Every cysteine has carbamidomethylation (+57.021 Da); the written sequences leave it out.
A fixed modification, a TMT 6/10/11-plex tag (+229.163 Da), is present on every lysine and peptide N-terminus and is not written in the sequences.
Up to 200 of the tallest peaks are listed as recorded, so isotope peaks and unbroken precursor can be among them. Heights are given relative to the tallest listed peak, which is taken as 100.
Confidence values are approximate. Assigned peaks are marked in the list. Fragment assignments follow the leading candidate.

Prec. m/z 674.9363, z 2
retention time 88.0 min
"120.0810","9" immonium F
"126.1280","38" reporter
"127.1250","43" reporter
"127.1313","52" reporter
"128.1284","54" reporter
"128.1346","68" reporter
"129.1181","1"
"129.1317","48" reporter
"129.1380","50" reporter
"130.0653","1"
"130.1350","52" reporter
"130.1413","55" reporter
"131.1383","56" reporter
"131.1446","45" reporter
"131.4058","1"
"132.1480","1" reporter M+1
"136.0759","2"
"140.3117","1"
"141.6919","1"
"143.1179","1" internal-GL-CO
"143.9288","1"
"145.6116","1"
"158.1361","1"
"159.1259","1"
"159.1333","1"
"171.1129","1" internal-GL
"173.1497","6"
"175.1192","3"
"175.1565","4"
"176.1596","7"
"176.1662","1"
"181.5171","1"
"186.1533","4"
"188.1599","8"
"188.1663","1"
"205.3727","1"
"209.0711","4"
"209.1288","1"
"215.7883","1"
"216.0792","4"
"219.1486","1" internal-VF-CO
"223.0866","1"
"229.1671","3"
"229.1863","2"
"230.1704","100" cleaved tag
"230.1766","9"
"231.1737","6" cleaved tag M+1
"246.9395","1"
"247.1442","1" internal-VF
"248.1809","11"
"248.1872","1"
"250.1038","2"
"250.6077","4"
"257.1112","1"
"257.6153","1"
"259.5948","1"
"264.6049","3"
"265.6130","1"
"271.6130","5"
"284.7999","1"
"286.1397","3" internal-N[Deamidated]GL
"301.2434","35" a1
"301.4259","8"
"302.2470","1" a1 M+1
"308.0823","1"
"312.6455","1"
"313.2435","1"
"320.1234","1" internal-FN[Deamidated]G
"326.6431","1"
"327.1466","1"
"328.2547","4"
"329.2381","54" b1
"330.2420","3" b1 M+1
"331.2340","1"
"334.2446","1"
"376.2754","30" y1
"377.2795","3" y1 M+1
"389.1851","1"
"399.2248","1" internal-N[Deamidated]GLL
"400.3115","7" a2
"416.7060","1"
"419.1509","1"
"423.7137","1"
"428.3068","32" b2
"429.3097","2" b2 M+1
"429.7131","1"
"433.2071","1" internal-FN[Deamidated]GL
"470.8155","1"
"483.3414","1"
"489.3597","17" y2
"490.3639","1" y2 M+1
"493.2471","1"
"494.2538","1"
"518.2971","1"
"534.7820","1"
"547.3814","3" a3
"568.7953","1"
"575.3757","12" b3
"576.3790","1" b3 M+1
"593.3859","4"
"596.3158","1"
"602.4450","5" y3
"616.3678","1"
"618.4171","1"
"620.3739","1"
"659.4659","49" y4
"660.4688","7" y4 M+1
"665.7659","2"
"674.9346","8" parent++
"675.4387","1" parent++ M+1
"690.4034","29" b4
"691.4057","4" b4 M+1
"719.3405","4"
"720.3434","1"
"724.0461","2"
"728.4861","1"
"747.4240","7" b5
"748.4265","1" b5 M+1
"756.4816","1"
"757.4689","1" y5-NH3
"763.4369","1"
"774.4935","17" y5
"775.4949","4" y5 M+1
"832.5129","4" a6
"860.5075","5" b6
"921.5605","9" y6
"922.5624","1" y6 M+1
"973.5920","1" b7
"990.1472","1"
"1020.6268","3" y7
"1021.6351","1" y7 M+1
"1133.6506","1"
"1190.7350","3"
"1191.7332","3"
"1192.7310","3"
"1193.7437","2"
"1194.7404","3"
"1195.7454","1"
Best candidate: VVFN[Deamidated]GLLK, 0.99
Mods: deamidation on N4
Explained intensity: 86%
Bond coverage: 7 of 7
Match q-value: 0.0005
From protein: Protein kinase C epsilon type (Prkce, P16054)
Organism: Mus musculus
Precursor neutral mass: 1347.858 Da

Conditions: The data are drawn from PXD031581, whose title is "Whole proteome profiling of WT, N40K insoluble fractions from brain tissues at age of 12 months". Origin (species): Mus musculus. Insoluble proteome of hippocampus from 12-month-old wild-type and N40K transgenic mice (splicing-related Alzheimer's disease model) was profiled to find protein changes in insoluble fractions. Samples were TMT-multiplexed and fractionated by basic pH reverse-phase chromatography before LC-MS/MS. For digestion, trypsin was used. Peptides were fragmented with HCD and the spectra were recorded on Q Exactive HF.